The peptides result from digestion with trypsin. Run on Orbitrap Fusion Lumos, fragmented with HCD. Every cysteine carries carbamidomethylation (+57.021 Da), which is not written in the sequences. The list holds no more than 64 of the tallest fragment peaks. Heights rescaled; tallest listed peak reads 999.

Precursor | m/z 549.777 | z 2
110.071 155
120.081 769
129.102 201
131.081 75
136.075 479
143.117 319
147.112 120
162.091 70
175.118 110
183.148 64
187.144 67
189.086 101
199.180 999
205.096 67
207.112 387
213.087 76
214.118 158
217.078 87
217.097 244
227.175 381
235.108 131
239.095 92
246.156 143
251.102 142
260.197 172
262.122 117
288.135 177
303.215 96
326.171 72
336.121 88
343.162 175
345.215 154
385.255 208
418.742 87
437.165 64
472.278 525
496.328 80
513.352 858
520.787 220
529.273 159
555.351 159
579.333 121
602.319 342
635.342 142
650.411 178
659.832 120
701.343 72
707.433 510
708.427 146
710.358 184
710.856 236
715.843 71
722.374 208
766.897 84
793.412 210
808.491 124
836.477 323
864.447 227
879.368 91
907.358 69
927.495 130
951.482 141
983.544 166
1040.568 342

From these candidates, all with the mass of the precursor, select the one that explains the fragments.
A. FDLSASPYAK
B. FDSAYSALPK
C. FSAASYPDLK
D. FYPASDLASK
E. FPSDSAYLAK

Which one? C, FSAASYPDLK.

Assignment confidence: firm
Fragment annotation: 120.081 immonium F, 129.102 y1-H2O, 136.075 immonium Y, 147.112 y1, 207.112 a2, 217.097 b2-H2O, 235.108 b2, 260.197 y2, 288.135 b3-H2O, 326.171 PDL internal, 472.278 y4, 635.342 y5, 722.374 y6, 793.412 y7, 864.447 y8, 951.482 y9